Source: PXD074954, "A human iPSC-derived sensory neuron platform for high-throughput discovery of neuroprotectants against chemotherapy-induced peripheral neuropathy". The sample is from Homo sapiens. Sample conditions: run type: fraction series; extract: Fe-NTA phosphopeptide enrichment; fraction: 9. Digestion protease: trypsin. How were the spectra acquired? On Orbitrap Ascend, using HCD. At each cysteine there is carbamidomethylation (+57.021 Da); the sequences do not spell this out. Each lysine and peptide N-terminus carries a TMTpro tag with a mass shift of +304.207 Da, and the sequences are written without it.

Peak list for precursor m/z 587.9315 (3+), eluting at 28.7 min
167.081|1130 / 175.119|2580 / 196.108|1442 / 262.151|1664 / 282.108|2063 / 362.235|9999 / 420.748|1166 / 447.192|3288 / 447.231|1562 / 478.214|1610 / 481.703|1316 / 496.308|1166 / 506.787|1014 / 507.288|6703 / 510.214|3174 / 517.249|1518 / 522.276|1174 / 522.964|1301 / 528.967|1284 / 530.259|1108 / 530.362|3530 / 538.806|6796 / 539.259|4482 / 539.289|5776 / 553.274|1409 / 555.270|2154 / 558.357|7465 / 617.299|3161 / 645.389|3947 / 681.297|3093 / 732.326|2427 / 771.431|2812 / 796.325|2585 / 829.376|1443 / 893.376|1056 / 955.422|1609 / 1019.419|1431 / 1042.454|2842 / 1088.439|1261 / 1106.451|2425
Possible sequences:
- GPVSGS(+79.97)PDSM(+15.99)NASR, confident, 99%
Elemental formula: C61[13C]7H114N19[15N]2O29PS; Calculated monoisotopic mass: 1760.7725 Da; Precursor error: +0.1 ppm; Taxon: Homo sapiens; Precursor neutral mass: 1760.773 Da; Stretches of unproven order: P2-V3, G5-S6, S9-M10, N11-A12
Fragment matches: 175.12: y_1, 262.15: y_2, 362.24: b_1, 447.19: y_8^2+, 447.23: y_4, 481.70: y_9-H3PO4^2+, 510.21: y_10-H3PO4^2+, 530.36: a_3, 555.27: prec-H3PO4^3+, 558.36: b_3, 617.30: y_6-CH4SO, 645.39: b_4, 681.30: y_6, 732.33: y_7-CH4SO, 771.43: b_6-H3PO4, 796.33: y_7, 829.38: y_8-CH4SO, 893.38: y_8, 1019.42: y_10-H3PO4, 1106.45: y_11-H3PO4